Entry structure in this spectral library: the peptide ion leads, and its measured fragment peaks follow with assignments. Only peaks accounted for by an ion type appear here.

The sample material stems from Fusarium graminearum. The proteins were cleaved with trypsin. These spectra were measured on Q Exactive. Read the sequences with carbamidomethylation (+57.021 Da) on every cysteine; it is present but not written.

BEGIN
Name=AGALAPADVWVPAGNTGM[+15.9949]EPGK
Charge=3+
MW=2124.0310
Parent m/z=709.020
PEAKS
m=155.082 i=10 <PG internal>;
m=159.092 i=32 <imm(W)>;
m=169.098 i=19 <AP internal>;
m=200.103 i=32 <b3+>;
m=226.120 i=14 <PAG internal>;
m=284.124 i=43 <PAD internal>;
m=285.193 i=16 <a4+>;
m=286.157 i=10 <VW internal>;
m=301.187 i=43 <y3+>;
m=313.188 i=18 <b4+>;
m=383.194 i=33 <PADV internal>;
m=505.751 i=12 <y11-CH4SO++>;
m=537.749 i=48 <y11++>;
m=569.271 i=32 <PADVW internal>;
m=634.288 i=18 <y6+>;
m=668.342 i=23 <PADVWV internal>;
m=766.409 i=20 <b9+>;
m=842.406 i=14 <y9-CH4SO+>;
m=849.381 i=9 <y8+>;
m=906.401 i=32 <y9+>;
m=913.438 i=15 <y10-CH4SO+>;
m=952.497 i=16 <b10+>;
m=977.431 i=21 <y10+>;
m=1010.491 i=55 <y11-CH4SO+>;
m=1056.475 i=12 <y11-H2O+>;
m=1074.492 i=100 <y11+>
END
Reliability: almost certain

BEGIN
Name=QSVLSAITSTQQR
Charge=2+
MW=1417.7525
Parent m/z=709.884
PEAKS
m=101.072 i=10 <a1+>;
m=175.119 i=19 <y1+>;
m=188.103 i=8 <a2+>;
m=198.088 i=21 <b2-H2O+>;
m=201.124 i=7 <LS internal>;
m=216.099 i=28 <b2+>;
m=297.156 i=38 <b3-H2O+>;
m=315.167 i=35 <b3+>;
m=410.239 i=9 <b4-H2O+>;
m=411.226 i=15 <b4-NH3+>;
m=428.253 i=7 <b4+>;
m=532.286 i=8 <y4+>;
m=619.321 i=24 <y5+>;
m=700.882 i=25 <precursor-H2O++>;
m=720.365 i=71 <y6+>;
m=833.453 i=53 <y7+>;
m=904.487 i=48 <y8+>;
m=973.510 i=10 <y9-H2O+>;
m=991.519 i=100 <y9+>;
m=1104.604 i=57 <y10+>;
m=1203.667 i=20 <y11+>
END
Reliability: almost certain

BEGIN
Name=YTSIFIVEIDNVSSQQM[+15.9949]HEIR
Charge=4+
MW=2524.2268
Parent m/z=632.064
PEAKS
m=175.120 i=42 <y1+>;
m=201.124 i=39 <SI internal>;
m=229.119 i=54 <VE internal>;
m=230.078 i=74 <DN internal>;
m=233.165 i=37 <IF-CO internal>;
m=237.124 i=30 <a2+>;
m=261.161 i=38 <IF internal>;
m=265.119 i=23 <b2+>;
m=288.204 i=62 <y2+>;
m=334.141 i=49 <b3-H2O+>;
m=343.161 i=27 <IDN internal>;
m=348.193 i=29 <SIF internal>;
m=417.246 i=36 <y3+>;
m=447.224 i=30 <b4-H2O+>;
m=522.750 i=30 <y8++>;
m=534.263 i=39 <y9-CH4SO++>;
m=554.310 i=60 <y4+>;
m=566.264 i=100 <y9++>;
m=584.306 i=24 <a5+>;
m=594.292 i=42 <b5-H2O+>;
m=612.307 i=27 <b5+>;
m=615.798 i=28 <y10++>;
m=637.342 i=30 <y5-CH4SO+>;
m=672.821 i=31 <y11++>;
m=701.337 i=29 <y5+>;
m=707.376 i=24 <b6-H2O+>;
m=725.394 i=24 <b6+>;
m=730.333 i=56 <y12++>;
m=765.402 i=32 <y6-CH4SO+>;
m=786.879 i=31 <y13++>;
m=829.402 i=37 <y6+>;
m=957.459 i=28 <y7+>;
m=980.492 i=41 <y8-CH4SO+>;
m=1044.494 i=46 <y8+>;
m=1067.524 i=90 <y9-CH4SO+>;
m=1131.524 i=86 <y9+>
END
Reliability: almost certain